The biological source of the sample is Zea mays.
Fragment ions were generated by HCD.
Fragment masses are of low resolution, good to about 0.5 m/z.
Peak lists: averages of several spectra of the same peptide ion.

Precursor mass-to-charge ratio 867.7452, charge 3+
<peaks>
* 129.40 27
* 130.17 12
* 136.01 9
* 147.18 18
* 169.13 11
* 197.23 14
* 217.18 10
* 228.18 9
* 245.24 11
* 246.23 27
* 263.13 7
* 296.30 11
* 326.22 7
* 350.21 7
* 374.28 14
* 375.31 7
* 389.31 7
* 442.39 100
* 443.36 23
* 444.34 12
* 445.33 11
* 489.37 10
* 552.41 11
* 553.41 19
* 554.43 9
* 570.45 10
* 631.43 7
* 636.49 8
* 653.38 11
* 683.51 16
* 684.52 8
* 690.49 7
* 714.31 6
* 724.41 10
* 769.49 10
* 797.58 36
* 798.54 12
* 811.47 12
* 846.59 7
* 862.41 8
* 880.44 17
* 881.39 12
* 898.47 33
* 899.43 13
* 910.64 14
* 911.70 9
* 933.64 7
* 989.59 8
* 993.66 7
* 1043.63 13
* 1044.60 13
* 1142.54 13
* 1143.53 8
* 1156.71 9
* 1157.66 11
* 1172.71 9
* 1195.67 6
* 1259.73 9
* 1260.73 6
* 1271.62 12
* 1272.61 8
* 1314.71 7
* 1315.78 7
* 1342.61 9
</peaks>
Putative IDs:
- KYDMDASSPFEASDM[Oxidation]LNLQPVVK	0.99
Molecular formula: C113H177N27O39S2 | Calculated mass: 2600.2138 Da | Explained intensity: 63% | Bonds covered: 15 of 22 | Order taken from the database: K1-D5, P9-F10, D14-M15, P20-V21
Explained peaks:
- y1, 147.18
- y2, 246.23
- y4, 442.39
- y5, 570.45
- y6, 683.51
- y7, 797.58
- y8, 910.64
- y10, 1172.71
- y11, 1259.73
- b5, 653.38
- b6, 724.41
- b7, 811.47
- b8, 898.47
- b10, 1142.54
- b11, 1271.62
- b11²⁺, 636.49
- b12, 1342.61
- b15²⁺, 846.59
- y2-H2O, 228.18
- y5-H2O, 552.41
- y5-NH3, 553.41
- b3-H2O, 389.31
- b8-H2O, 880.44
- immonium Y, 136.01
- y4 13C, 443.36
- y5-NH3 13C, 554.43
- y6 13C, 684.52
- y7 13C, 798.54
- b8 13C, 899.43
- y8 13C, 911.70
- b10 13C, 1143.53
- y11 13C, 1260.73
- b11 13C, 1272.61